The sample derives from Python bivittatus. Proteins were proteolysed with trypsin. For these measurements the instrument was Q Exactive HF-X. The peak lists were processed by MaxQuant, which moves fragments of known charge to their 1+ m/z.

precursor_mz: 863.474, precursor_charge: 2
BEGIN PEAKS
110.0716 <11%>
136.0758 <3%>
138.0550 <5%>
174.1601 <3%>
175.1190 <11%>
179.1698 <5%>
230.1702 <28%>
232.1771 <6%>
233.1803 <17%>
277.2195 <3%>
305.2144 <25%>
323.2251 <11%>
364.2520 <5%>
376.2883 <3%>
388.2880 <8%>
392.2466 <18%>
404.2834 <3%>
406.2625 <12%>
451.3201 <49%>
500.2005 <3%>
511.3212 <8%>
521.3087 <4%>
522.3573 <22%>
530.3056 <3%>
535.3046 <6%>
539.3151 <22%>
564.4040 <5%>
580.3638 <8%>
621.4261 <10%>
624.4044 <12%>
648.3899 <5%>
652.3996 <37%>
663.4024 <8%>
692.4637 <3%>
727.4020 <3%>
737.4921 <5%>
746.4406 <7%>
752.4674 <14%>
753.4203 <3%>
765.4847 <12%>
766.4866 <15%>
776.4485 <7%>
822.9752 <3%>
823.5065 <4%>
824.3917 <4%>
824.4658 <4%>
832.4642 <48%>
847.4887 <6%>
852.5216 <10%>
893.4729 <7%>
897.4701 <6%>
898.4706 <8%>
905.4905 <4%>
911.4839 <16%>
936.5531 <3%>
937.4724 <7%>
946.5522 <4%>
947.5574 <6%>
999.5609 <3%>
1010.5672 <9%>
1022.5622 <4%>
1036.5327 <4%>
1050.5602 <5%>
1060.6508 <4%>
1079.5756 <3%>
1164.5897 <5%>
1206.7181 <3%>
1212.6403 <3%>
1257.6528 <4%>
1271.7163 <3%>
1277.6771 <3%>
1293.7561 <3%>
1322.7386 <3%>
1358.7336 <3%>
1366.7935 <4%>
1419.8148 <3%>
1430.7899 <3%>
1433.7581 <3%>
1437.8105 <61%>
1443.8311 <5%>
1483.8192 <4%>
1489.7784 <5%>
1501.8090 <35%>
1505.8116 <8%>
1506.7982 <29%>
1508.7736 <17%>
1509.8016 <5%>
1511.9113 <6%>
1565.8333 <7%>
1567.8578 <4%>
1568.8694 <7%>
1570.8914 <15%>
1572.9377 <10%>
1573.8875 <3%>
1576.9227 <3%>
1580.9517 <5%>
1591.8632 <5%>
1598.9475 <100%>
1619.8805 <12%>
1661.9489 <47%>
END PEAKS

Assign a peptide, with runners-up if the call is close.
1) [TMTpro]-SFIISM[Oxidation]M[Oxidation]EK[TMTpro]: firm

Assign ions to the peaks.
tag ion: 305.2144
a1: 364.2520
b1: 392.2466
y1: 451.3201
a2: 511.3212
b2-H2O: 521.3087
b2: 539.3151
y2: 580.3638
a3: 624.4044
b3: 652.3996
y3-CH4SO: 663.4024
y3: 727.4020
a4: 737.4921
b4: 765.4847
b5: 852.5216
y5-CH4SO: 897.4701
b6: 999.5609

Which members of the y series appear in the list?
y1, y2 and y3.

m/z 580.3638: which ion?
The peak at m/z 580.3638 is y2: the last 2 residues (EK), charge 1+.

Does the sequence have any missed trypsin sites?
None were missed.

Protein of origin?
von Willebrand factor (VWF, A0A9F2R5I8), residues 585 to 593.